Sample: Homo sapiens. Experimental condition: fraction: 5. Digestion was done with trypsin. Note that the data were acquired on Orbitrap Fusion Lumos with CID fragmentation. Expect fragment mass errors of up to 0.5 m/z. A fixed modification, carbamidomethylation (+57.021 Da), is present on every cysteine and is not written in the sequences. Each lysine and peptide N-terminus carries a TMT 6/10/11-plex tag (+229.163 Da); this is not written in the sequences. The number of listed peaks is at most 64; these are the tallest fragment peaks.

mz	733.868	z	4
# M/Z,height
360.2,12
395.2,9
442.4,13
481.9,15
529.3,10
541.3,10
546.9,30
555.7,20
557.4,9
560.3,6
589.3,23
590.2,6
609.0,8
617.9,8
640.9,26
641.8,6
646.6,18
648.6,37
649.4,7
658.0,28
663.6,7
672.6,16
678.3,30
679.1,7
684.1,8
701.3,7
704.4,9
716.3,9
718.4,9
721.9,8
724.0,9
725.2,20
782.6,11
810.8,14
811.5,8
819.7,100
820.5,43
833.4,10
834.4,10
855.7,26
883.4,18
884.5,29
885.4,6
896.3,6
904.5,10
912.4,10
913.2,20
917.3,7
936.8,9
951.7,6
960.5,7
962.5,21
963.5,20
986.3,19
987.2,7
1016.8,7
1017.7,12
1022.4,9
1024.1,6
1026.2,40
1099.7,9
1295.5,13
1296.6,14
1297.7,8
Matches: {"TPEFEEFNGKPDSLFFNDGQR": "99%"}
Elemental formula: C127[13C]8H196N30[15N]2O41
Theoretical neutral mass: 2931.4445 Da
Observed mass: 2931.443 Da
Residues whose order the peaks leave open: T1-E3, G9-K10, P11-L14, N17-D18, G19-R21
Assignments:
819.7  b_10++
648.6  y_11++
658.0  y_15+++
855.7  y_13++
589.3  y_5
962.5  b_6
986.3  y_15++
883.4  y_7
1295.5  y_11
442.4  y_7++
360.2  y_3
529.3  a_3
833.4  b_5
912.4  y_14++
704.4  b_4
557.4  b_3
718.4  y_6-H2O
1016.8  b_14-H2O++
590.2  y_5 isotope